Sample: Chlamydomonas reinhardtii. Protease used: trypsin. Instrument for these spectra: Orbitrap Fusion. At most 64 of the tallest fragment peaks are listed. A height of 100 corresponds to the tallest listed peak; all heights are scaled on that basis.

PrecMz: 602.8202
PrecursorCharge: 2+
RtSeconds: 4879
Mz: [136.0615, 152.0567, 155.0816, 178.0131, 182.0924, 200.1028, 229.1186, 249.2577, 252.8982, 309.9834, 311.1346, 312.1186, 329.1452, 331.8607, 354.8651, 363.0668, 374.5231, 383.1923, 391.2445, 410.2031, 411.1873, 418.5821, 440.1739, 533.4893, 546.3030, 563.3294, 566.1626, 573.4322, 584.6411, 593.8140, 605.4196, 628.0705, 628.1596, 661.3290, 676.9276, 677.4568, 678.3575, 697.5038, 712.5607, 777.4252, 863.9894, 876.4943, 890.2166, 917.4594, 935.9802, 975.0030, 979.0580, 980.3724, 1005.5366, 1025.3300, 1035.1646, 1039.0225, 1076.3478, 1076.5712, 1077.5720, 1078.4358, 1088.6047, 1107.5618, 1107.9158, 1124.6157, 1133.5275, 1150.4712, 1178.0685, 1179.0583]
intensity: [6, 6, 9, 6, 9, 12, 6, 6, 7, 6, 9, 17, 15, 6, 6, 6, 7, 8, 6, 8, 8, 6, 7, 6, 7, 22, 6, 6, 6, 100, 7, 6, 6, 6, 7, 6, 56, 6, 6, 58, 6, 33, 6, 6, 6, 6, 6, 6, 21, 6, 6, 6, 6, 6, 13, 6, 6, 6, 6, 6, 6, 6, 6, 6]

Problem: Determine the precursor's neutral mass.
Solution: That works out to 1203.626 Da: (m/z − 1.00728) × 2.

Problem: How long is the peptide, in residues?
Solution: It contains 10 residues.

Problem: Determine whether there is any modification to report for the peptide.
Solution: No, nothing to report.

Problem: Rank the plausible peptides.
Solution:
  QAEVVDQIFR: 0.99

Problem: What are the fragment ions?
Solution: 593.8140 (precursor-H2O++) | 777.4252 (y6) | 678.3575 (y5) | 876.4943 (y7) | 563.3294 (y4) | 1005.5366 (y8) | 312.1186 (b3-NH3) | 329.1452 (b3) | 200.1028 (b2) | 182.0924 (b2-H2O) | 311.1346 (b3-H2O) | 411.1873 (b4-NH3) | 410.2031 (b4-H2O) | 546.3030 (y4-NH3) | 1076.5712 (y9) | 229.1186 (int EV) | 661.3290 (y5-NH3)

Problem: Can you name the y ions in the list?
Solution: y4, y5, y6, y7, y8 and y9.

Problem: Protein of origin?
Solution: RING-type E3 ubiquitin transferase (CHLRE_09g389450v5, A0A2K3DDL6), residues 496 to 505.

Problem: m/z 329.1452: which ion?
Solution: The signal at m/z 329.1452 is annotated b3: the first 3 residues (QAE), charge 1+.